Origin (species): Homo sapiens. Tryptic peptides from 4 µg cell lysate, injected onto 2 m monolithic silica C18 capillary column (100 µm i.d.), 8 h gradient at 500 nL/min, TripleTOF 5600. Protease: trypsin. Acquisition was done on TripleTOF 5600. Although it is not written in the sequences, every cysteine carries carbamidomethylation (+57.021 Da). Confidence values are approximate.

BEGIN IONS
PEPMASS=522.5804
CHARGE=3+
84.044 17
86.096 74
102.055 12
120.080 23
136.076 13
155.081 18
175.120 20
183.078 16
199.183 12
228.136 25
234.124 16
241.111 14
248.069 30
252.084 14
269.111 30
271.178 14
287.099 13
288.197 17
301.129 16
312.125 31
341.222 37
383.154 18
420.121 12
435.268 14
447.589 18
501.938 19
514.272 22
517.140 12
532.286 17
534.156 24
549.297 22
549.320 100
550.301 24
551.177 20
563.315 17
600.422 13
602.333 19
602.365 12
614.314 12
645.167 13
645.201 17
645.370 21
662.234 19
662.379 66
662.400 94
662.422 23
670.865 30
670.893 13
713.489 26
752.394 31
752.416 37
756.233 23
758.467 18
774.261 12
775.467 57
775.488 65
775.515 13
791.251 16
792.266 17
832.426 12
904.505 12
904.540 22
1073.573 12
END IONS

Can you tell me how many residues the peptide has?
It has 13 residues.

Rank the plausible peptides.
- SCDGNQELLNFLR (99%)

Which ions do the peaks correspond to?
ion	m/z
imm E-H2O	84.044
imm L/I	86.096
imm E	102.055
imm F	120.080
y1	175.120
int(LN)	228.136
b2	248.069
y2-NH3	271.178
int(DGN)	287.099
y2	288.197
int(LLN)	341.222
b4	420.121
y3	435.268
b5-NH3	517.140
y4-NH3	532.286
b5	534.156
y4	549.320
y10²⁺	602.333
b6-NH3	645.201
y5-NH3	645.370
y5	662.400
y6-NH3	758.467
y6	775.488
b7	791.251
y7	904.540

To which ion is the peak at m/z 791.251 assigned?
m/z 791.251 is assigned as b7, that is, the first 7 residues (SCDGNQE), charge 1+.